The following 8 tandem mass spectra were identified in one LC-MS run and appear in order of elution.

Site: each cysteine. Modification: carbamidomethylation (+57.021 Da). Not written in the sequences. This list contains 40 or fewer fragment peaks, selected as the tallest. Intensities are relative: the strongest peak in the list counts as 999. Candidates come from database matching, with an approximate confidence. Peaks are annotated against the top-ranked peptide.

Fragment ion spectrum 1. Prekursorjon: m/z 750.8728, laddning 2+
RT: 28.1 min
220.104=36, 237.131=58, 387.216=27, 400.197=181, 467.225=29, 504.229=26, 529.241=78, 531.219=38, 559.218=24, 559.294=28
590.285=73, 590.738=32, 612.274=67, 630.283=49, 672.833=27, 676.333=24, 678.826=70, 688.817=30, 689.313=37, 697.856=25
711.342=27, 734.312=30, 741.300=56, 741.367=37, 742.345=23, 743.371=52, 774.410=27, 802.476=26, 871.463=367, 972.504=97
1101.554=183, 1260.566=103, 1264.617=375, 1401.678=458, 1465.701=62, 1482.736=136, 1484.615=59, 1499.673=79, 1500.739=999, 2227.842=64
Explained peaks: 590.285 y5; 774.410 y7; 871.463 y8; 972.504 y9; 1101.554 y10; 1264.617 y11; 1401.678 y12; 237.131 b2; 400.197 b3; 529.241 b4; 630.283 b5; 612.274 b5-H2O; 1500.739 precursor; 531.219 int. HYET
Candidate peptides:
1) VHYETPALSAEQR | 99%
Theoretical neutral mass: 1499.7369 Da; Share of listed intensity explained: 72%; Bonds covered: 7 of 12; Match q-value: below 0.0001

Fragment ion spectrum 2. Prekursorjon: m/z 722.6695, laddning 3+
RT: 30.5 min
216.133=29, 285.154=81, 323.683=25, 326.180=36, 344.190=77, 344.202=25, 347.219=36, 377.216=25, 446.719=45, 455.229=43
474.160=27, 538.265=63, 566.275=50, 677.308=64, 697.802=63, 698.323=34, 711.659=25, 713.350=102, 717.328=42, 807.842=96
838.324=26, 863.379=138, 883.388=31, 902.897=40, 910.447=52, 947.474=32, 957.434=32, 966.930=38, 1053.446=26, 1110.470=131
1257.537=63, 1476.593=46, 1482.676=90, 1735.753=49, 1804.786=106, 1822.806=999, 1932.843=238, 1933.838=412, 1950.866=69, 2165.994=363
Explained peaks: 1053.446 y10; 1110.470 y11; 1257.537 y12; 697.802 y13²⁺; 863.379 y16²⁺; 1822.806 y17; 1950.866 y18; 216.133 b2; 344.190 b3; 455.229 b8²⁺; 1804.786 y17-H2O; 902.897 y17-H2O²⁺; 1932.843 y18-H2O; 1933.838 y18-NH3; 966.930 y18-H2O²⁺; 326.180 b3-H2O; 446.719 b8-NH3²⁺; 2165.994 precursor; 566.275 int. PIMSH
Candidate peptides:
1) SKQPIMSHFGGEGCSTDSIK | 90%
Theoretical neutral mass: 2164.9881 Da; Share of listed intensity explained: 75%; Bonds covered: 7 of 19; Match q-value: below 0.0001

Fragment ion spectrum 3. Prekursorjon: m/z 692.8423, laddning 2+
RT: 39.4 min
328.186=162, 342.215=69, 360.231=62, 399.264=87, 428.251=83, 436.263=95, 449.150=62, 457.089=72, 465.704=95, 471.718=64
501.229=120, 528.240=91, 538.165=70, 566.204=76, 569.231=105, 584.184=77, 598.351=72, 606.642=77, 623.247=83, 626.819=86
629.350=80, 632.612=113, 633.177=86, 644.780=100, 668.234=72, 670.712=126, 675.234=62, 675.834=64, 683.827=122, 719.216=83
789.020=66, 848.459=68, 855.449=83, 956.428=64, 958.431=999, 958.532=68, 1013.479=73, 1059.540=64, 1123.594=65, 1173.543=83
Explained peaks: 360.231 y3; 958.431 y8; 328.186 b3; 342.215 y3-H2O; 683.827 precursor-H2O²⁺
Candidate peptides:
1) IVDVPDCPENVK | 90%
Theoretical neutral mass: 1383.6704 Da; Share of listed intensity explained: 33%; Bonds covered: 3 of 11; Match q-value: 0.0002

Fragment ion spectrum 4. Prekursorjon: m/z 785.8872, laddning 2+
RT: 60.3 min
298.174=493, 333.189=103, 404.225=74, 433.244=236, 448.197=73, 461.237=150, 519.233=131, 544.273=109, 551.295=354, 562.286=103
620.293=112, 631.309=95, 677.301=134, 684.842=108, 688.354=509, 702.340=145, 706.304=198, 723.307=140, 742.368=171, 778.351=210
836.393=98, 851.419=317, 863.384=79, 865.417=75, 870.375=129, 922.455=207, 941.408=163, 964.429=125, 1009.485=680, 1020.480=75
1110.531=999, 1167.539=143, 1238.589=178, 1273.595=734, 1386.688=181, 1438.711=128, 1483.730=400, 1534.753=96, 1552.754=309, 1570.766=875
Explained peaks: 333.189 y2; 404.225 y3; 551.295 y4; 688.354 y5; 851.419 y6; 922.455 y7; 1009.485 y8; 1110.531 y9; 1273.595 y10; 1386.688 y11; 1483.730 y12; 742.368 y12²⁺; 298.174 b3; 461.237 b4; 562.286 b5; 1020.480 b9; 1167.539 b10; 1238.589 b11; 684.842 y11-H2O²⁺; 544.273 b5-H2O; 631.309 b6-H2O; 702.340 b7-H2O; 433.244 a4; 1570.766 precursor; 448.197 int. YHF; 519.233 int. AYHF
Candidate peptides:
1) SPLYTSAYHFAWK | 99%
Theoretical neutral mass: 1569.7616 Da; Share of listed intensity explained: 79%; Bonds covered: 11 of 12; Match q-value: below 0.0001

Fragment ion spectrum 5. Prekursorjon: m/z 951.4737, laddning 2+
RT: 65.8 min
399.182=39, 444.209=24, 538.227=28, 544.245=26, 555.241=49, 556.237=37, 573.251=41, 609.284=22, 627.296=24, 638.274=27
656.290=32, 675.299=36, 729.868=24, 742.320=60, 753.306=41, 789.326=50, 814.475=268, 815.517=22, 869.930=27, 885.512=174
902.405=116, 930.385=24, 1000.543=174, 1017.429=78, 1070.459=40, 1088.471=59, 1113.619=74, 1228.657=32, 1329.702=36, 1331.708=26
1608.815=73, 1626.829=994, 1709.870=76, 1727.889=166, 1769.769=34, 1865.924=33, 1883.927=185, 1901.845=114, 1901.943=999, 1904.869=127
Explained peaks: 814.475 y7; 885.512 y8; 1000.543 y9; 1113.619 y10; 1228.657 y11; 1329.702 y12; 729.868 y13²⁺; 1626.829 y15; 1727.889 y16; 444.209 b5; 573.251 b6; 789.326 b8; 902.405 b9; 1017.429 b10; 1088.471 b11; 1608.815 y15-H2O; 1709.870 y16-H2O; 555.241 b6-H2O; 656.290 b7-H2O; 1070.459 b11-H2O; 1901.943 precursor; 627.296 int. PAETDL
Candidate peptides:
1) SSTPAETDLDAPTNLLTR | 99%
Theoretical neutral mass: 1900.9378 Da; Share of listed intensity explained: 80%; Bonds covered: 9 of 17; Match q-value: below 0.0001

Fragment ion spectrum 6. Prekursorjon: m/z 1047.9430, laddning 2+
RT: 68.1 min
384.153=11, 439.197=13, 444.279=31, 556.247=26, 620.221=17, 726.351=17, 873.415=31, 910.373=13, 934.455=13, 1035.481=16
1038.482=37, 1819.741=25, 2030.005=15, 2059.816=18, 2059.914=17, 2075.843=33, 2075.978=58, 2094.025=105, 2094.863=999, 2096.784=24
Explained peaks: 556.247 y4; 726.351 y6; 873.415 y7; 1819.741 y14; 910.373 y14²⁺; 439.197 b3; 2094.863 precursor
Candidate peptides:
1) FQYMDQDMYFGLHDER | 90%
Theoretical neutral mass: 2093.8611 Da; Share of listed intensity explained: 74%; Bonds covered: 5 of 15; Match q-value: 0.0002

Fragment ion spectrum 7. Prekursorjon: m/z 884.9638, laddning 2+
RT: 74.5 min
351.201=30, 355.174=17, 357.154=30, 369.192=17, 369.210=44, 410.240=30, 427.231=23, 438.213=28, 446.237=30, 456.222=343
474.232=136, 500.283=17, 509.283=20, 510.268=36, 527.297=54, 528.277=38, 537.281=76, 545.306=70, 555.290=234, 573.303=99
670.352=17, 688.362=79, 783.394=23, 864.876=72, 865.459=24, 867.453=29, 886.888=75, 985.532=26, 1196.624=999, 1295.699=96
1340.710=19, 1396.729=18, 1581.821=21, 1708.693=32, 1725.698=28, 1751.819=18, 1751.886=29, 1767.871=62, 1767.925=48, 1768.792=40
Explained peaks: 688.362 y6; 985.532 y9; 1196.624 y11; 1295.699 y12; 1396.729 y13; 474.232 b4; 573.303 b5; 670.352 b6; 783.394 y14-NH3²⁺; 355.174 b3-H2O; 456.222 b4-H2O; 555.290 b5-H2O; 865.459 b8-H2O; 446.237 a4; 545.306 a5; 410.240 int. VPNV
Candidate peptides:
1) VSWTVPNVPTPSDITR | 90%
Theoretical neutral mass: 1767.9155 Da; Share of listed intensity explained: 72%; Bonds covered: 6 of 15; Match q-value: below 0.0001

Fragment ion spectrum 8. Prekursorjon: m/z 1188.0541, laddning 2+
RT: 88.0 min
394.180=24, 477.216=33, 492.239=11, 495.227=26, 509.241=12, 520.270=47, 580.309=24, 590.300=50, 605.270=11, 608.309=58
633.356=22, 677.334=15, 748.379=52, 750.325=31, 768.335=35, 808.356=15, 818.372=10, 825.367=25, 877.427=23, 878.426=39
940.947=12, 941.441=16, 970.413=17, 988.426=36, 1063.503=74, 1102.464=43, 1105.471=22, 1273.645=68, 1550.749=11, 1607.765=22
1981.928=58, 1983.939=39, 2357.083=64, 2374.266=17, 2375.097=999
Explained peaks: 520.270 y5; 633.356 y6; 748.379 y7; 877.427 y8; 1063.503 y9; 1273.645 y11; 1550.749 y13; 1607.765 y14; 940.947 y16²⁺; 1981.928 y17; 394.180 b3; 495.227 b4; 608.309 b5; 768.335 b6; 825.367 b7; 988.426 b8; 1102.464 b9; 477.216 b4-H2O; 590.300 b5-H2O; 750.325 b6-H2O; 970.413 b8-H2O; 2375.097 precursor; 941.441 y16²⁺ isotope
Candidate peptides:
1) MYVTLCGYNPLWEDLSASQK | 99%
Theoretical neutral mass: 2374.0974 Da; Share of listed intensity explained: 86%; Bonds covered: 12 of 19; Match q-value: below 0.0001

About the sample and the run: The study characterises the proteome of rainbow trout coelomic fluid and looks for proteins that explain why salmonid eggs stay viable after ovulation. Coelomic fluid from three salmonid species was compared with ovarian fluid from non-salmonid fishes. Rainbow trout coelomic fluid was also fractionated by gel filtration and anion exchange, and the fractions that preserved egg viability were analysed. Proteolysis: trypsin. MS/MS acquired on timsTOF Pro.